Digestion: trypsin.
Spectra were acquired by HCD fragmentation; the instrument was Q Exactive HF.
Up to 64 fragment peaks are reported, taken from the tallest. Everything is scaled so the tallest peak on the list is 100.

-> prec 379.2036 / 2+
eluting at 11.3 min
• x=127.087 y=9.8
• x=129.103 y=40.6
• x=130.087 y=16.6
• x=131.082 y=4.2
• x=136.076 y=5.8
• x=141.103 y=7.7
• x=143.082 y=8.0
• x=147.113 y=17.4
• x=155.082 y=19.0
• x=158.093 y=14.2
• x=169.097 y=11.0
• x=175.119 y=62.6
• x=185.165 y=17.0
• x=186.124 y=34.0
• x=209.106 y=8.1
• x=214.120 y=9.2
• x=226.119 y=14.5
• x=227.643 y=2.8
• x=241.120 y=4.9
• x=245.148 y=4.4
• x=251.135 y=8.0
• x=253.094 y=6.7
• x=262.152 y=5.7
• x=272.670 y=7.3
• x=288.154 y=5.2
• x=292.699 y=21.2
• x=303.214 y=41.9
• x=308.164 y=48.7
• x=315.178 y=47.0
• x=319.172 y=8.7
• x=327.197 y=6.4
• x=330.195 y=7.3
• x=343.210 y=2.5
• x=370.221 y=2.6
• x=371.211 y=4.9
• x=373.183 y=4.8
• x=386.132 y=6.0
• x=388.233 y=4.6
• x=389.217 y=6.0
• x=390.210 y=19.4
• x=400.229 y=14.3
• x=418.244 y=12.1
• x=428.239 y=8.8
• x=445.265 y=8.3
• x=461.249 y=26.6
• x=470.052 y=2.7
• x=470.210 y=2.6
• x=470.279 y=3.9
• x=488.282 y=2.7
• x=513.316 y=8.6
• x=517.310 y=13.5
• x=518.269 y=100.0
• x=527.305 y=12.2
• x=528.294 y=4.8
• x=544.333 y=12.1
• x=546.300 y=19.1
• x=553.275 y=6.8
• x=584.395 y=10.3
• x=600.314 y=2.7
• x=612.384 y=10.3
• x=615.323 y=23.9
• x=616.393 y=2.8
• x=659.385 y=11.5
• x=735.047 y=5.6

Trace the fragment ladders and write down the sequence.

The uncharged mass of the precursor at m/z 379.2036 (2+) is 756.393 Da.

In the y series, reading runs from the C-terminus and begins at water plus a proton (19.018):
y1 175.119: +156.101 = R
y2 262.152: +87.033 = S
y3 319.172: +57.020 = G
y4 390.210: +71.038 = A
y5 461.249: +71.039 = A
y6 518.269: +57.020 = G
y7 615.323: +97.054 = P
Intact peptide (MH+) less the final y ion: 142.08 = maybe A + A

Putting the steps together: (142.08 Da)PGAAGSR. This is not a full sequence.

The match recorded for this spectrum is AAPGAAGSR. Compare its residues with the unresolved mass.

AA accounts for the 142.08 gap (calc. 142.074).
The whole peptide comes to 756.388 Da, against 756.393 measured.

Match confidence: 99%
Annotated peaks:
143.082,b2
158.093,y1-NH3
175.119,y1
226.119,int. APG
262.152,y2
308.164,y7++
319.172,y3
373.183,y4-NH3
390.210,y4
461.249,y5
518.269,y6
615.323,y7